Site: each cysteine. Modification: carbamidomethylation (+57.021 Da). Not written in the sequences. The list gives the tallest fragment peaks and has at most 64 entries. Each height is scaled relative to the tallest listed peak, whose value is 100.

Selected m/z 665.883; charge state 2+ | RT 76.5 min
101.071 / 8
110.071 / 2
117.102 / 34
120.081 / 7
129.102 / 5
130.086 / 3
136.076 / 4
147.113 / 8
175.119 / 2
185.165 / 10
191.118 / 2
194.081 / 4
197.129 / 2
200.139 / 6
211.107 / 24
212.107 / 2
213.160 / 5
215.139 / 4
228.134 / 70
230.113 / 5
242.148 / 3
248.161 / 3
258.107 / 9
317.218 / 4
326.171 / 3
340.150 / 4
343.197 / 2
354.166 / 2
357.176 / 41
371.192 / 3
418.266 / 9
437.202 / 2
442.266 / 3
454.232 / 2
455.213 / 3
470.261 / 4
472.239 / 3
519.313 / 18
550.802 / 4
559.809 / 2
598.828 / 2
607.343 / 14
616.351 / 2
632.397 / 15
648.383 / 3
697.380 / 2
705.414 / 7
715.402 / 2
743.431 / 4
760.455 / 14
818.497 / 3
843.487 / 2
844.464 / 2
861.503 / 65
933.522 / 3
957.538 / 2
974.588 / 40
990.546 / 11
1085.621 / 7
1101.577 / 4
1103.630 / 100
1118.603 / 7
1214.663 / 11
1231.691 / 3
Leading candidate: VQEITQITTGLK - 99%
Chemical formula: C58H103N15O20
Calculated mass: 1329.7504 Da
Share of listed intensity explained: 78%
Cleavages seen: 10 of 11
Ions assigned: 147.113 [y1] | 317.218 [y3] | 418.266 [y4] | 519.313 [y5] | 632.397 [y6] | 760.455 [y7] | 861.503 [y8] | 974.588 [y9] | 1103.630 [y10] | 1231.691 [y11] | 616.351 [y11^2] | 228.134 [b2] | 357.176 [b3] | 470.261 [b4] | 129.102 [y1-H2O] | 130.086 [y1-NH3] | 743.431 [y7-NH3] | 843.487 [y8-H2O] | 1085.621 [y10-H2O] | 1214.663 [y11-NH3] | 607.343 [y11-H2O^2] | 211.107 [b2-NH3] | 340.150 [b3-NH3] | 200.139 [a2] | 442.266 [a4] | 197.129 [internal IT-H2O] | 215.139 [internal IT] | 230.113 [internal TQ] | 242.148 [internal QI] | 258.107 [internal QE] | 343.197 [internal ITQ] | 371.192 [internal QEI] | 472.239 [internal QEIT] | 101.071 [imm. Q]
Likely interfering peptide: VLQGDLGTSIVTK (2+, m/z 665.88): 213.160 [b2] | 248.161 [y2] | 705.414 [y7] | 818.497 [y8] | 933.522 [y9] | 990.546 [y10] | 1118.603 [y11]

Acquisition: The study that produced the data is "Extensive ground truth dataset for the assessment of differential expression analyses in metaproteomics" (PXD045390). The proteins had been digested by trypsin. Fragmentation by HCD; spectra measured on Orbitrap Exploris 480.